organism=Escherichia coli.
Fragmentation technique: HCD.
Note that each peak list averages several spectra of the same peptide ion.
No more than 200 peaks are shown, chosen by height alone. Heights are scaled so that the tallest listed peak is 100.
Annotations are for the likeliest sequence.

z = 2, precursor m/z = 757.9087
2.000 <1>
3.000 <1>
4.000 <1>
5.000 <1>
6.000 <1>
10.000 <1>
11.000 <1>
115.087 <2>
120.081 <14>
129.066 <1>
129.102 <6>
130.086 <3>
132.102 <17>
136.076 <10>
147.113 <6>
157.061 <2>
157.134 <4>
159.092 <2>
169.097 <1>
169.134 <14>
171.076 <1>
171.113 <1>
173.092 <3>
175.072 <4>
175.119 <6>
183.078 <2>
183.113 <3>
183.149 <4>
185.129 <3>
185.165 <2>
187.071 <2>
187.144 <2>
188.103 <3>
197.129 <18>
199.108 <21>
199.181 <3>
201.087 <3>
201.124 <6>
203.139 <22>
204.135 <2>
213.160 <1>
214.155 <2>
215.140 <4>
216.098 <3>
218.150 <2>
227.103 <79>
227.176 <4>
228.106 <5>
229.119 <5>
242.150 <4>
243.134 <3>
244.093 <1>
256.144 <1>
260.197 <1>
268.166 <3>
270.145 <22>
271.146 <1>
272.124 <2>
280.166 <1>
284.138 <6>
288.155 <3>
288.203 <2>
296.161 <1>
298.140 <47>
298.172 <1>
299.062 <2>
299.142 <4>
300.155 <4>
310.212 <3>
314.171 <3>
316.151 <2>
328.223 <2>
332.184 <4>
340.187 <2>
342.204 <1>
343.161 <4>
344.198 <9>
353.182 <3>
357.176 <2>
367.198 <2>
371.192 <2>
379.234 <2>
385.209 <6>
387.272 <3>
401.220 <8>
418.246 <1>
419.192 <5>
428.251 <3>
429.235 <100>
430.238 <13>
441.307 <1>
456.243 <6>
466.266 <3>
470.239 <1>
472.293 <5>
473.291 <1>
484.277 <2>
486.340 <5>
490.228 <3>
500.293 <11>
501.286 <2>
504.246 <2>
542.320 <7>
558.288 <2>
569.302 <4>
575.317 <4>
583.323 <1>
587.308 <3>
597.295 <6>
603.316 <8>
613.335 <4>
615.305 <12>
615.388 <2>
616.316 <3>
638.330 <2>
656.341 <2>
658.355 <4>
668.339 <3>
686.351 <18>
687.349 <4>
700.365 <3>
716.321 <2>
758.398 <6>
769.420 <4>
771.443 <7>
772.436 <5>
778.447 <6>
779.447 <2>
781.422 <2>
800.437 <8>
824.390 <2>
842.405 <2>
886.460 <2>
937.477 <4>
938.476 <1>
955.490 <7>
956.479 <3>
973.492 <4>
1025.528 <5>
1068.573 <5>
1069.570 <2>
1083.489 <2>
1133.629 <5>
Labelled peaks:
132.102,y1 +L
203.139,y2 +A
332.184,y3 +E
429.235,y4 +P
542.320,y5 +L
175.072,b2 +SS
288.155,b3 +I
385.209,b4 +P
484.277,b5 +V
973.492,b10
185.129,y2-18
314.171,y3-18
157.061,b2-18
270.145,b3-18
367.198,b4-18
466.266,b5-18
769.420,b8-18
955.490,b10-18
1068.573,b11-18
272.124,int(GVD)
280.166,int(SIP-18)
298.140,int(PEA)
298.172,int(SIP)
300.155,int(DAL)
310.212,int(IPV)
340.187,int(LPE)
343.161,int(GVDA)
344.198,int(PVF)
401.220,int(PVFG)
419.192,int(FGVD)
500.293,int(PVFGV)
615.305,int(PVFGVD)
120.081,immonium F
271.146,b3-18 13C
299.142,int(PEA) 13C
430.238,y4 13C
616.316,int(PVFGVD) 13C
956.479,b10-18 13C
1069.570,b11-18 13C
Proposed sequence: SSIPVFGVDALPEAL, 99%
Modifications: none
Share of listed intensity explained: 45%
Cleavages seen: 9 of 14
Residues whose order the peaks leave open: F6-A10